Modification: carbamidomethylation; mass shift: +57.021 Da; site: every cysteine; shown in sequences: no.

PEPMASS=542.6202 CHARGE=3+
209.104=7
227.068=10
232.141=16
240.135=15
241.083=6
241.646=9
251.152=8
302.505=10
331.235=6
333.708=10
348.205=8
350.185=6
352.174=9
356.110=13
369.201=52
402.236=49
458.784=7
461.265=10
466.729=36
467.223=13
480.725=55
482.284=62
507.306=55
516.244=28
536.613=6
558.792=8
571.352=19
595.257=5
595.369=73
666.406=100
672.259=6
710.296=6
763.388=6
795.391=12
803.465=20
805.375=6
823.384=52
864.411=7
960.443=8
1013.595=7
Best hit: (pyro)-QDEEKPLHALLHGR
How sure: 0.99
Alternatives: none
PTMs: cyclisation to pyroglutamate on the N-terminus; Explained intensity: 83%; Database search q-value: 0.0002; From protein: Insulin-like growth factor-binding protein 5 (IGFBP5, P24593)
Peak assignments:
* 666.406 = y6
* 595.369 = y5
* 482.284 = y4
* 480.725 = b8²⁺
* 507.306 = y9²⁺
* 369.201 = y3
* 823.384 = b7
* 402.236 = y7²⁺
* 516.244 = b9²⁺
* 803.465 = y7
* 571.352 = y10²⁺
* 232.141 = y2
* 356.110 = b3
* 795.391 = a7
* 227.068 = b2
* 333.708 = y6²⁺
* 241.646 = y4²⁺
* 352.174 = y3-NH3
* 960.443 = b8
* 348.205 = int(PLH)
* 251.152 = int(LH)
* 209.104 = int(HA)
* 1013.595 = y9
* 536.613 = prec-H2O³⁺
* 710.296 = b6
* 805.375 = b7-H2O

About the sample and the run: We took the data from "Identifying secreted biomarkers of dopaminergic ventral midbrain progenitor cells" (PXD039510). Organism of origin: Homo sapiens. Sample conditions: method: label-free LC-MS/MS, Q Exactive HF-X. Digest: trypsin. Fragmentation | HCD.